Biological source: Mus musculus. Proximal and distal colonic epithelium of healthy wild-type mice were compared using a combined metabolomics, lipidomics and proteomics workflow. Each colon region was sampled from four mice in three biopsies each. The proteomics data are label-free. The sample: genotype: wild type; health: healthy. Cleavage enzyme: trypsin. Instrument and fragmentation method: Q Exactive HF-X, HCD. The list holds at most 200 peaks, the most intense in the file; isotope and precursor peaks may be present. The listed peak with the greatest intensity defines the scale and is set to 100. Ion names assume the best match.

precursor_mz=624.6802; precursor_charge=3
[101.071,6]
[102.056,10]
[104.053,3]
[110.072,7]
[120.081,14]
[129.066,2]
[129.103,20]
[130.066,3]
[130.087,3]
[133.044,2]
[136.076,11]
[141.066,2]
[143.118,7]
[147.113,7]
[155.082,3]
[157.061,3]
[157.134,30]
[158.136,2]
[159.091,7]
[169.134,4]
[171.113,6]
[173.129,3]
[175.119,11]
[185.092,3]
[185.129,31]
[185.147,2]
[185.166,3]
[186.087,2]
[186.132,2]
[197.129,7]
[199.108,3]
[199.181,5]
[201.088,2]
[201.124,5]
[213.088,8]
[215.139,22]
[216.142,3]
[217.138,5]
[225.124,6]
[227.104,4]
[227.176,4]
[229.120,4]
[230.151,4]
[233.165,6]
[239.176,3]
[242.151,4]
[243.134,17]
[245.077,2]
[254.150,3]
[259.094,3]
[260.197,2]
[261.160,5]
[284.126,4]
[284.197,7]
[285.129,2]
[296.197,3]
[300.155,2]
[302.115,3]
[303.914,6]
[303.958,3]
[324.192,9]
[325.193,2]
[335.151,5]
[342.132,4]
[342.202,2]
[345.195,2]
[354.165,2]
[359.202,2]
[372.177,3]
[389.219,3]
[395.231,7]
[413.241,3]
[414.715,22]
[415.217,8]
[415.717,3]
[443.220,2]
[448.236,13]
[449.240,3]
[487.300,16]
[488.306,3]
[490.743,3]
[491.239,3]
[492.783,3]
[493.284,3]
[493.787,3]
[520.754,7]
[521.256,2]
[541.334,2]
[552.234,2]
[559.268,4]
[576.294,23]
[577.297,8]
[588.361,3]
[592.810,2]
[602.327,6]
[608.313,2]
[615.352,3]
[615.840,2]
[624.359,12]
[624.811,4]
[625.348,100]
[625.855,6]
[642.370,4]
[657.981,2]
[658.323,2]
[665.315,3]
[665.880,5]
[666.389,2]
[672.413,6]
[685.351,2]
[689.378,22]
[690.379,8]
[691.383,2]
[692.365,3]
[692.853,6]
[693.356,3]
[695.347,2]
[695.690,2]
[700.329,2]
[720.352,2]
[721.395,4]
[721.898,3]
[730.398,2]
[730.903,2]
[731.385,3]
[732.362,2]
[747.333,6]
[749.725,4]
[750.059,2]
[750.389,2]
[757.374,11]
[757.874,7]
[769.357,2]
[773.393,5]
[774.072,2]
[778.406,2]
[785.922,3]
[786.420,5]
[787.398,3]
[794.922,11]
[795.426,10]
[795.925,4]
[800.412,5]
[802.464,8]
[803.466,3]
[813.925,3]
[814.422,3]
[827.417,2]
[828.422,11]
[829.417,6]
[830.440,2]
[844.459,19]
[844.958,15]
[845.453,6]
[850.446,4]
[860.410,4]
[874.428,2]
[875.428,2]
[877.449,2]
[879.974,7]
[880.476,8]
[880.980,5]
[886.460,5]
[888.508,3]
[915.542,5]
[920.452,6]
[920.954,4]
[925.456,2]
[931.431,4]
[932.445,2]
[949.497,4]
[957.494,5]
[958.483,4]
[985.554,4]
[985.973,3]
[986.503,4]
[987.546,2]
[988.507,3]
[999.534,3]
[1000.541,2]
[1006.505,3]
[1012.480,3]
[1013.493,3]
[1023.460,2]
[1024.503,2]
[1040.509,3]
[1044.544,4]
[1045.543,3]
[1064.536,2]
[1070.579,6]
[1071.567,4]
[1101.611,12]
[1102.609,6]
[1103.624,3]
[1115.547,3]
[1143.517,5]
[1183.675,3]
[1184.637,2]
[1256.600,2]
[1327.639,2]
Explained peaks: immonium Q 101.07, immonium E 102.06, immonium C(cam) 133.04, a2 157.13, a2 isotope 158.14, y1 175.12, b2 185.13, b3 284.20, AVE internal 300.16, y2 335.15, y5++ 345.20, b4-H2O 395.23, b4 413.24, y3 448.24, y3 isotope 449.24, y4-NH3 559.27, y4 576.29, y4 isotope 577.30, y10++ 615.35, y11++ 665.88, y5 689.38, y5 isotope 690.38, y5 2nd isotope 691.38, y12-H2O++ 721.40, y12-H2O++ isotope 721.90, y12++ 730.40, y12++ isotope 730.90, y13-H2O++ 785.92, y13-H2O++ isotope 786.42, y13++ 794.92, y13++ isotope 795.43, y13++ 2nd isotope 795.93, y6 802.46, y6 isotope 803.47, y14++ 844.46, y14++ isotope 844.96, y14++ 2nd isotope 845.45, y15++ 879.97, y15++ isotope 880.48, y15++ 2nd isotope 880.98, y7 915.54, b9 957.49, b10 1070.58, y9 1101.61, y9 isotope 1102.61
First choice: LAVEETKGELLLQLC[+57.0215]R
Probability: 99%
PTMs: carbamidomethylation on C15; Calculated monoisotopic mass: 1871.0186 Da; Mass error: +0.1 ppm; Explained intensity: 32%; Backbone bonds with an ion: 14 of 15; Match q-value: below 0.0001; Protein match: N-alpha-acetyltransferase 15, NatA auxiliary subunit (Naa15, Q80UM3); Location: 224-239; Taxon: Mus musculus; Observed mass: 1871.019 Da